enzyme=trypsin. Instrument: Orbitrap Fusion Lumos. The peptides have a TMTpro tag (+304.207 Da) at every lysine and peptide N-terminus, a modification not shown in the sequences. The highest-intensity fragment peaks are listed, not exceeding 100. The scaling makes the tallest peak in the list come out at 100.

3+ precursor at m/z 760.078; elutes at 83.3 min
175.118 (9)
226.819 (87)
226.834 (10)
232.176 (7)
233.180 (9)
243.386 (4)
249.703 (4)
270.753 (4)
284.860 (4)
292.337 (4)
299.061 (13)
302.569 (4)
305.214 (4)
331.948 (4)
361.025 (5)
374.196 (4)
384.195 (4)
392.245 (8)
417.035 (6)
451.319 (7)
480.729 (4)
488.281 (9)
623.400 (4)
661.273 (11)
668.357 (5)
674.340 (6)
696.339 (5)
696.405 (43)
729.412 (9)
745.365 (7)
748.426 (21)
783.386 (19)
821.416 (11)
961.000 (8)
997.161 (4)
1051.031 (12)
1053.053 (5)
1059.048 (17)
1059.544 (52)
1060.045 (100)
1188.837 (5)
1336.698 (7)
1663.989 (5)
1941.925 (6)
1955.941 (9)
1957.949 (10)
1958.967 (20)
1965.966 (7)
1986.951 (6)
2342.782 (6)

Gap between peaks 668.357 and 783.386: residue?
Gap of 115.029 observed, consistent with residue mass 115.027 for aspartate (D).

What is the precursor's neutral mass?
Neutral mass: 2277.212 Da; formula: (m/z − 1.00728) × 3.

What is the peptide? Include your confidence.
SFEDIKEFGEEIAR (confidence 0.99)

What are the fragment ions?
- y1+, 175.118
- y4+, 488.281
- y6+, 674.340
- y7+, 821.416
- y10++, 748.426
- b1+, 392.245
- b3+, 668.357
- b4+, 783.386
- b7++, 729.412
- whole tag, 305.214

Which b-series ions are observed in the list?
b1, b3, b4 and b7.

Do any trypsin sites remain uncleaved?
1, located after K6.

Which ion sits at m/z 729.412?
The signal at m/z 729.412 is annotated b7++: the first 7 residues (SFEDIKE), charge 2+.